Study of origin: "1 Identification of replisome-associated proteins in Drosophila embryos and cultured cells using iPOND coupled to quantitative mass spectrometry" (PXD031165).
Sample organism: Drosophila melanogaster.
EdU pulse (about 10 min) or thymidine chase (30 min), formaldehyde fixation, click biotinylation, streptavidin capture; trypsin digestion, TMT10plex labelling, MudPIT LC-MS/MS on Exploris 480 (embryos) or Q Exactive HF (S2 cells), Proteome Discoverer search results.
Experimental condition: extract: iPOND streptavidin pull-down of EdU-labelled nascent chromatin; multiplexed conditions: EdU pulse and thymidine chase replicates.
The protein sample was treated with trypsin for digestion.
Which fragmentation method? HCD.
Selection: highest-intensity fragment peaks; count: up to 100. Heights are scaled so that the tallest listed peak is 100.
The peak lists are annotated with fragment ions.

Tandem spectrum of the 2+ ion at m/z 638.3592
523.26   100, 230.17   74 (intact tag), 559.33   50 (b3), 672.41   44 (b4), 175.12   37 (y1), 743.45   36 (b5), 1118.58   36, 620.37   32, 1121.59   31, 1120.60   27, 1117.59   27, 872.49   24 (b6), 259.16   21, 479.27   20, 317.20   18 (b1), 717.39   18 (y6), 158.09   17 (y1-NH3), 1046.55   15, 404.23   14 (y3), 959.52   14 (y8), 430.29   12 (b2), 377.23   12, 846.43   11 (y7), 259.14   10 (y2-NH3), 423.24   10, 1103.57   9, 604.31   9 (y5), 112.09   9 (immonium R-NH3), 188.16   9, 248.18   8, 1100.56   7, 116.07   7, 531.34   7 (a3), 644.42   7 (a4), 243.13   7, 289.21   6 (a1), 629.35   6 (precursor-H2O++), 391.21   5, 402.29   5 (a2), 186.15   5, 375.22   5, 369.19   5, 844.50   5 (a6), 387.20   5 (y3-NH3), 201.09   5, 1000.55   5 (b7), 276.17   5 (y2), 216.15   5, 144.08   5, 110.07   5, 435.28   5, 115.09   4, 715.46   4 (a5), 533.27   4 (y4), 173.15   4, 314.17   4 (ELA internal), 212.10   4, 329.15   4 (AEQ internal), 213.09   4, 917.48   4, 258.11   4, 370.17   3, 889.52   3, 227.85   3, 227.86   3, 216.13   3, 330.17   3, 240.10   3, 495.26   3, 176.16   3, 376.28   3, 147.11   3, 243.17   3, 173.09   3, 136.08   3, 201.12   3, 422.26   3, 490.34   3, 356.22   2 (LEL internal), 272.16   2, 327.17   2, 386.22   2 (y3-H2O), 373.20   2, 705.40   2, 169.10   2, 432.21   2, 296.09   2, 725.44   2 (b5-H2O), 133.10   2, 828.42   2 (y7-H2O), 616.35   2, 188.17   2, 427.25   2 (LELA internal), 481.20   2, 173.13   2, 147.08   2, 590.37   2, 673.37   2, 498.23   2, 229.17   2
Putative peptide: [TMT6plex]-SLELAEQTR
Est. probability: 99%
Elemental formula: C51[13C]4H95N14[15N]O19
Monoisotopic mass: 1274.7033 Da
Precursor mass error: +0.4 ppm
Explained intensity: 47%
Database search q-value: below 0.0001
Organism: Drosophila melanogaster
Order not shown by the fragments: none